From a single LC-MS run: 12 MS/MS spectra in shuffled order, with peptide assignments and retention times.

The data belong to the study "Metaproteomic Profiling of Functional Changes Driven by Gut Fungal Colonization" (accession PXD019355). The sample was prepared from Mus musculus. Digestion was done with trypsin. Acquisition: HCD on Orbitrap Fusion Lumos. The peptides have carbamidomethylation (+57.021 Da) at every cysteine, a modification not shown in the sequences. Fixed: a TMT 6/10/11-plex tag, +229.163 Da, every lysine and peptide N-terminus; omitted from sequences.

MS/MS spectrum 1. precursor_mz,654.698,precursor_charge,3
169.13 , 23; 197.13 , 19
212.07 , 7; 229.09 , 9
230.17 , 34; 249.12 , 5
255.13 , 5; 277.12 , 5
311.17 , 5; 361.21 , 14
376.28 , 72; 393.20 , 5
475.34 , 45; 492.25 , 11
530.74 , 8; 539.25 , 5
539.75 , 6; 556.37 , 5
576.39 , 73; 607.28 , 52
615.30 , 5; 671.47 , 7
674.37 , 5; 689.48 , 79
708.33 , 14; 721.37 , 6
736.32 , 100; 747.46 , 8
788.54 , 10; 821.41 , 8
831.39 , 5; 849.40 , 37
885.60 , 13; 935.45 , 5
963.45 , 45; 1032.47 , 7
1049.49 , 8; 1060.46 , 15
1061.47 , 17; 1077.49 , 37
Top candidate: MMDEINNPVLTVK
Estimated confidence: very high
Alternatives: none
Peaks accounted for:
- 169.13: int(PV-CO)
- 197.13: int(PV)
- 229.09: int(NN)
- 230.17: intact tag
- 311.17: int(NPV)
- 361.21: b1
- 376.28: y1
- 475.34: y2
- 492.25: b2
- 576.39: y3
- 607.28: b3
- 671.47: y4-H2O
- 689.48: y4
- 708.33: a4
- 736.32: b4
- 788.54: y5
- 821.41: a5
- 831.39: b5-H2O
- 849.40: b5
- 885.60: y6
- 935.45: a6
- 963.45: b6
- 1049.49: a7
- 1060.46: b7-NH3
- 1061.47: b7-NH3 M+1
- 1077.49: b7
Retention time: 104.0 min

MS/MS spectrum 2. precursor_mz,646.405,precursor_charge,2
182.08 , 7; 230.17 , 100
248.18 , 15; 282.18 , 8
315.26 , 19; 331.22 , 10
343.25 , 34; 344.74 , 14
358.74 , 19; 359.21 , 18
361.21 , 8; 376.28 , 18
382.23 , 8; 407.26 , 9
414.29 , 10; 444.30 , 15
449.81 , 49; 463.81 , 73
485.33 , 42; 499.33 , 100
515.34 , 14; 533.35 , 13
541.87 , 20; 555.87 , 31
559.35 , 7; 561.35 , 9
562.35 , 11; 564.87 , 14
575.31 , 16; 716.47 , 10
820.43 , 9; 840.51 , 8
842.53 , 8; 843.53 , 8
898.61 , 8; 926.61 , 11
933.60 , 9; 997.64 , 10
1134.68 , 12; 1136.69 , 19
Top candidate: EKPLALY
Estimated confidence: high
Alternatives: none
Peaks accounted for:
- 182.08: y1
- 230.17: intact tag
- 282.18: int(PLA)
- 331.22: a1
- 359.21: b1
- 463.81: b4²⁺
- 499.33: b5²⁺
- 555.87: b6²⁺
- 716.47: b2
- 898.61: a4
- 926.61: b4
- 933.60: y6
- 997.64: b5
Retention time: 78.7 min

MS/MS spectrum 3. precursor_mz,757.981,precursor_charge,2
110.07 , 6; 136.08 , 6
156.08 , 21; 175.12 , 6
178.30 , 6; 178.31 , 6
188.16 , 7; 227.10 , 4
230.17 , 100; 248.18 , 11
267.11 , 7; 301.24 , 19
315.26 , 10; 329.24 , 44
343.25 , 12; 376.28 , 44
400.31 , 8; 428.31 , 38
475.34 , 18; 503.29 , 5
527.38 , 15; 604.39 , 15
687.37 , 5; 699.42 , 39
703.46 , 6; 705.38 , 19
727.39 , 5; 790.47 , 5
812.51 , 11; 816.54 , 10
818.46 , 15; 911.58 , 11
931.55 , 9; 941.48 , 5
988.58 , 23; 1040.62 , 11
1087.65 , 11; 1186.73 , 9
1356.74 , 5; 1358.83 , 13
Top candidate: VVVGDLVEVK
Estimated confidence: very high
Alternatives: none
Peaks accounted for:
- 230.17: intact tag
- 301.24: a1
- 329.24: b1
- 376.28: y1
- 400.31: a2
- 428.31: b2
- 475.34: y2
- 527.38: b3
- 604.39: y3
- 699.42: b5
- 703.46: y4
- 812.51: b6
- 816.54: y5
- 911.58: b7
- 988.58: y7
- 1040.62: b8
- 1087.65: y8
- 1186.73: y9
Retention time: 98.3 min

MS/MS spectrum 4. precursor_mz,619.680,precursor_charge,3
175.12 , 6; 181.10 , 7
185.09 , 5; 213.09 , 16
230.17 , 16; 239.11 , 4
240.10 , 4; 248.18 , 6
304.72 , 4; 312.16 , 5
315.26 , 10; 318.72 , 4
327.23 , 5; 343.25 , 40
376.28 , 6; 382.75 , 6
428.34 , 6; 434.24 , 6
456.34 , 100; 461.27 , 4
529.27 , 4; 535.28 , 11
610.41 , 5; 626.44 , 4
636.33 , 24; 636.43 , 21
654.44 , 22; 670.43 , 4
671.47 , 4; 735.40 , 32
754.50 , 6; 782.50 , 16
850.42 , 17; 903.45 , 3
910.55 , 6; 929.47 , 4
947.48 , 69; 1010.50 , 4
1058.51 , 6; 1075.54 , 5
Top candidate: IIPTQQPDVTTTASR
Estimated confidence: very high
Alternatives: none
Peaks accounted for:
- 175.12: y1
- 185.09: int(PD-CO)
- 213.09: int(PD)
- 230.17: intact tag
- 312.16: int(PDV)
- 315.26: a1
- 343.25: b1
- 428.34: a2
- 434.24: y4
- 456.34: b2
- 529.27: y10-H2O²⁺
- 535.28: y5
- 626.44: a4
- 636.33: y6
- 636.43: b4-H2O
- 654.44: b4
- 735.40: y7
- 754.50: a5
- 782.50: b5
- 850.42: y8
- 910.55: b6
- 929.47: y9-H2O
- 947.48: y9
- 1058.51: y10-NH3
- 1075.54: y10
Retention time: 69.6 min

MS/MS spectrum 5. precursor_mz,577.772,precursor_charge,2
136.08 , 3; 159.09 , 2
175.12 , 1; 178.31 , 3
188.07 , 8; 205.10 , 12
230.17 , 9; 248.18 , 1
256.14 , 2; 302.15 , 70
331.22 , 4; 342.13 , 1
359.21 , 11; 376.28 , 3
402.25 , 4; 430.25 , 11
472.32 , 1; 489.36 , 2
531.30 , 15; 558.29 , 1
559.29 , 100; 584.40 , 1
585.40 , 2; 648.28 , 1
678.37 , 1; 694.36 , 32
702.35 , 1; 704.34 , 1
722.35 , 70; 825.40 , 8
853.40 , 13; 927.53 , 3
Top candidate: EAEYMPW
Estimated confidence: very high
Alternatives: none
Peaks accounted for:
- 136.08: immonium Y
- 159.09: immonium W
- 205.10: y1
- 230.17: intact tag
- 302.15: y2
- 331.22: a1
- 359.21: b1
- 402.25: a2
- 430.25: b2
- 531.30: a3
- 559.29: b3
- 694.36: a4
- 704.34: b4-H2O
- 722.35: b4
- 825.40: a5
- 853.40: b5
Retention time: 105.7 min

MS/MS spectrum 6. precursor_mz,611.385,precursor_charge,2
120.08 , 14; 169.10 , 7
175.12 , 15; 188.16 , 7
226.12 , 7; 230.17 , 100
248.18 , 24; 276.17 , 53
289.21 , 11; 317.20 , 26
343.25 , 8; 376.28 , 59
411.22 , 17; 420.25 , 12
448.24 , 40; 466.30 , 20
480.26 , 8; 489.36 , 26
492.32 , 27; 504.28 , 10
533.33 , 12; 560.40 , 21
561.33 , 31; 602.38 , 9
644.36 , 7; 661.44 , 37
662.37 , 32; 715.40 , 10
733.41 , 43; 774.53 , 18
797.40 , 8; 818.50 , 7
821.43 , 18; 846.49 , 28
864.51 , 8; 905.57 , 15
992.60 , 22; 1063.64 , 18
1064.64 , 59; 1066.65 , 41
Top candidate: SMLTAIK
Estimated confidence: very high
Alternatives: none
Peaks accounted for:
- 230.17: intact tag
- 289.21: a1
- 317.20: b1
- 376.28: y1
- 420.25: a2
- 448.24: b2
- 489.36: y2
- 533.33: a3
- 560.40: y3
- 561.33: b3
- 602.38: parent-H2O²⁺
- 644.36: b4-H2O
- 661.44: y4
- 662.37: b4
- 715.40: b5-H2O
- 733.41: b5
- 774.53: y5
- 818.50: a6
- 846.49: b6
- 905.57: y6
Retention time: 75.6 min

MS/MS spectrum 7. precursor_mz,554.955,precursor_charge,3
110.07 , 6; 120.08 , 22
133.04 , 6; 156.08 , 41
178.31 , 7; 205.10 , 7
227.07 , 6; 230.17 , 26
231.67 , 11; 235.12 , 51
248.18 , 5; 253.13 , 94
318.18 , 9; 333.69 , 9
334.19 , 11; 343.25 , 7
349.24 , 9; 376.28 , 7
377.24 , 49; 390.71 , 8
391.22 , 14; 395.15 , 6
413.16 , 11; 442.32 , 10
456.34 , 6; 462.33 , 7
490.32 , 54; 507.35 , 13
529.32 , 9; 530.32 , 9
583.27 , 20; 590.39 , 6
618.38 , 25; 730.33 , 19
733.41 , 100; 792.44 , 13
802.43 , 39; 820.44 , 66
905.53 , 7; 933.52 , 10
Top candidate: FIQDSIFGLCPH
Estimated confidence: very high
Alternatives: none
Peaks accounted for:
- 110.07: immonium H
- 120.08: immonium F
- 133.04: immonium C(cam)
- 156.08: y1
- 205.10: int(FG)
- 230.17: intact tag
- 235.12: y2-H2O
- 253.13: y2
- 318.18: int(IFG)
- 349.24: a1
- 377.24: b1
- 395.15: y3-H2O
- 413.16: y3
- 462.33: a2
- 490.32: b2
- 583.27: y5
- 590.39: a3
- 618.38: b3
- 730.33: y6
- 733.41: b4
- 792.44: a5
- 802.43: b5-H2O
- 820.44: b5
- 905.53: a6
- 933.52: b6
Retention time: 119.7 min

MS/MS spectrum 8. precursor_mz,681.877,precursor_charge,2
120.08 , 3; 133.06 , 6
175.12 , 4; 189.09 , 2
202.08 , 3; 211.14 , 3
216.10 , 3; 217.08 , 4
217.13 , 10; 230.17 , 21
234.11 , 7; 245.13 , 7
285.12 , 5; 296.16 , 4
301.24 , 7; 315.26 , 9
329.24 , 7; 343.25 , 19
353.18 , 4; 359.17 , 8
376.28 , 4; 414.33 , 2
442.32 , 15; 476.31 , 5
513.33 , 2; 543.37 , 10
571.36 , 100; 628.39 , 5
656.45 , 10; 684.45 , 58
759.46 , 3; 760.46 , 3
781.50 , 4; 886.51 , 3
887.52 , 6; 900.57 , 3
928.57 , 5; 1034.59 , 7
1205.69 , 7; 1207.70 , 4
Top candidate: IVEIPFNSTN
Estimated confidence: very high
Alternatives: none
Peaks accounted for:
- 120.08: immonium F
- 133.06: y1
- 189.09: int(ST)
- 202.08: int(NS)
- 211.14: int(IP)
- 216.10: y2-H2O
- 217.08: y2-NH3
- 217.13: int(PF-CO)
- 230.17: intact tag
- 234.11: y2
- 245.13: int(PF)
- 315.26: a1
- 343.25: b1
- 359.17: int(PFN)
- 414.33: a2
- 442.32: b2
- 543.37: a3
- 571.36: b3
- 656.45: a4
- 684.45: b4
- 781.50: b5
- 900.57: a6
- 928.57: b6
Retention time: 115.6 min

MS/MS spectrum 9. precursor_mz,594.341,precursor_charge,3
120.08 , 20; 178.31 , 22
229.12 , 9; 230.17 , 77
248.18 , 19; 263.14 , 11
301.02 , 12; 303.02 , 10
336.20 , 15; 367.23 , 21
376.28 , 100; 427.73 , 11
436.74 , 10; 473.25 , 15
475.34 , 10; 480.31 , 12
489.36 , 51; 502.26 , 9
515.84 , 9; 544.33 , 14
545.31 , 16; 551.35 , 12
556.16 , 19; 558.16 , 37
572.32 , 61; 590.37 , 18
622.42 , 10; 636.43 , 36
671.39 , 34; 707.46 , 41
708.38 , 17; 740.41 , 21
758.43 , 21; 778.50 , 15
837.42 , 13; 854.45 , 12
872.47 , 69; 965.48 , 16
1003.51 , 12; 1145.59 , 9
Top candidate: ENVVSNMAAFLK
Estimated confidence: very high
Alternatives: none
Peaks accounted for:
- 120.08: immonium F
- 230.17: intact tag
- 376.28: y1
- 473.25: b2
- 489.36: y2
- 544.33: a3
- 572.32: b3
- 636.43: y3
- 671.39: b4
- 707.46: y4
- 740.41: b5-H2O
- 758.43: b5
- 778.50: y5
- 854.45: b6-H2O
- 872.47: b6
- 1003.51: b7
- 1145.59: b9
Retention time: 112.7 min

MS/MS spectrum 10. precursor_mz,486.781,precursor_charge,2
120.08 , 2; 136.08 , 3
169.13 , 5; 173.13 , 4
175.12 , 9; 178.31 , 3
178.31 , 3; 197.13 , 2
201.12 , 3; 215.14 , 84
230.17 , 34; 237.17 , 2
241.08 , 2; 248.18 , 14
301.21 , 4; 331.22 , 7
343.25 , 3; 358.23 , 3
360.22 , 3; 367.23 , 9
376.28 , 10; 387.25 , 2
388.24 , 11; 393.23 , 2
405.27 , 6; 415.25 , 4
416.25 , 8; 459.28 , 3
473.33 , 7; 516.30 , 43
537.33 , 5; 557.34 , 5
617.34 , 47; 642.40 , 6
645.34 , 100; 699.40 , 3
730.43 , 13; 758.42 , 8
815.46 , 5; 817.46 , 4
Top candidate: TGQEIPV
Estimated confidence: high
Alternatives: none
Peaks accounted for:
- 197.13: y2-H2O
- 215.14: y2
- 230.17: intact tag
- 331.22: b1
- 388.24: b2
- 516.30: b3
- 617.34: a4
- 645.34: b4
- 730.43: a5
- 758.42: b5
Retention time: 67.5 min

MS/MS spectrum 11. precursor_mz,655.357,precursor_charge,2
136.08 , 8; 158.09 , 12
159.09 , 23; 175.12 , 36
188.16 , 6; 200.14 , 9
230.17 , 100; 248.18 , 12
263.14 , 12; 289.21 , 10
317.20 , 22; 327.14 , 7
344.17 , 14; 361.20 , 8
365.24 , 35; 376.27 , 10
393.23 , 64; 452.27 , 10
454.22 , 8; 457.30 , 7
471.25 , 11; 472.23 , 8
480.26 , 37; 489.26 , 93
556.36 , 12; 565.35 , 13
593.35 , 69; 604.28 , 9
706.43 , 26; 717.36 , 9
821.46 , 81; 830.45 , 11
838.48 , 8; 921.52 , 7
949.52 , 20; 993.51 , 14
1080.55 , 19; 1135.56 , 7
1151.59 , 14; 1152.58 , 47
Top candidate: SYLIDQWR
Estimated confidence: very high
Alternatives: none
Peaks accounted for:
- 136.08: immonium Y
- 158.09: y1-NH3
- 159.09: immonium W
- 175.12: y1
- 230.17: intact tag
- 289.21: a1
- 317.20: b1
- 344.17: y2-NH3
- 361.20: y2
- 452.27: a2
- 471.25: y3-H2O
- 472.23: y3-NH3
- 480.26: b2
- 489.26: y3
- 565.35: a3
- 593.35: b3
- 604.28: y4
- 706.43: b4
- 717.36: y5
- 821.46: b5
- 830.45: y6
- 921.52: a6
- 949.52: b6
- 993.51: y7
Retention time: 84.3 min

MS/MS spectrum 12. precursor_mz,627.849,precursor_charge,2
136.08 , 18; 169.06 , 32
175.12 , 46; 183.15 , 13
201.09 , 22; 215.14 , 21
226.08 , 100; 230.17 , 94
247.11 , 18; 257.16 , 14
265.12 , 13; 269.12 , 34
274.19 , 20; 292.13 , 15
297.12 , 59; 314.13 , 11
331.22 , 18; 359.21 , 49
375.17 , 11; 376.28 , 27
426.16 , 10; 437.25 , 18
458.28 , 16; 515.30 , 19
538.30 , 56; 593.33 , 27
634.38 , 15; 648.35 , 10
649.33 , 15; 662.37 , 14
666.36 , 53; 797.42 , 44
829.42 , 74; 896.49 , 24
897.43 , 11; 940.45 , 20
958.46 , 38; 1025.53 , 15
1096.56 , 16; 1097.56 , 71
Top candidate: EVGFGCK
Estimated confidence: high
Alternatives: none
Peaks accounted for:
- 230.17: intact tag
- 331.22: a1
- 359.21: b1
- 376.28: y1
- 458.28: b2
- 515.30: b3
- 593.33: y3
- 634.38: a4
- 662.37: b4
- 797.42: y5
- 896.49: y6
Retention time: 56.0 min